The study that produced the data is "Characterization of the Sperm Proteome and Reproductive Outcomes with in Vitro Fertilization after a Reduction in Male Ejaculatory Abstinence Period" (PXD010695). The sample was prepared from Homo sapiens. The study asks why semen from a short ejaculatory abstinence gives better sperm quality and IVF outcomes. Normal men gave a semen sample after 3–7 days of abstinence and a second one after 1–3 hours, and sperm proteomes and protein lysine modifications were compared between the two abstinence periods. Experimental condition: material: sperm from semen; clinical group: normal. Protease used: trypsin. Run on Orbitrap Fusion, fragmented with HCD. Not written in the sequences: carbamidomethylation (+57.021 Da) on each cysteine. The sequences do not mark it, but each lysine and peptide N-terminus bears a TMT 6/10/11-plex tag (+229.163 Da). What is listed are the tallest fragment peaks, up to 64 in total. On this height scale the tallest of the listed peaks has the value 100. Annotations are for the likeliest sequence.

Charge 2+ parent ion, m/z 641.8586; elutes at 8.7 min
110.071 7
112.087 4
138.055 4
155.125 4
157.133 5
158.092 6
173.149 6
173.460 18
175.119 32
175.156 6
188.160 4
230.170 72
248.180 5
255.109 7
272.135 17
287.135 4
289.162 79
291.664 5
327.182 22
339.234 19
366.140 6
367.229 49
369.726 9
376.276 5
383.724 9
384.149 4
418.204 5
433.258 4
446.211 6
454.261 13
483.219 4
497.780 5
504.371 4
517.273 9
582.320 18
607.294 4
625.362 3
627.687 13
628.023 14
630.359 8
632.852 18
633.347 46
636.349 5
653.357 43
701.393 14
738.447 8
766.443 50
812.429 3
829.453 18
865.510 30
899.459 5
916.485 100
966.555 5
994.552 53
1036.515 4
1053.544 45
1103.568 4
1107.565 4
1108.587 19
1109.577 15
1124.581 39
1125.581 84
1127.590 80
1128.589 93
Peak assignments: 110.071 = immonium H, 112.087 = immonium R-NH3, 158.092 = y1-NH3, 175.119 = y1, 230.170 = cleaved tag, 272.135 = y2-NH3, 287.135 = int SQA, 289.162 = y2, 327.182 = b4++, 339.234 = a1, 367.229 = b1, 383.724 = b5++, 418.204 = y3, 433.258 = b6++, 454.261 = b2, 497.780 = b7++, 517.273 = y4, 582.320 = b3, 625.362 = a4, 630.359 = y5, 632.852 = prec-H2O++, 633.347 = prec-NH3++, 653.357 = b4, 701.393 = y6, 738.447 = a5, 766.443 = b5, 812.429 = y7-NH3, 829.453 = y7, 865.510 = b6, 899.459 = y8-NH3, 916.485 = y8, 966.555 = a7, 994.552 = b7, 1108.587 = b8
Potential peptides:
1. HSQAIVENR (prob. 99%)
Formula: C51[13C]4H92N17[15N]O17
Backbone bonds with an ion: 8 of 8
Protein's organism: Homo sapiens
Neutral mass: 1281.703 Da
Residues the ladder does not order: none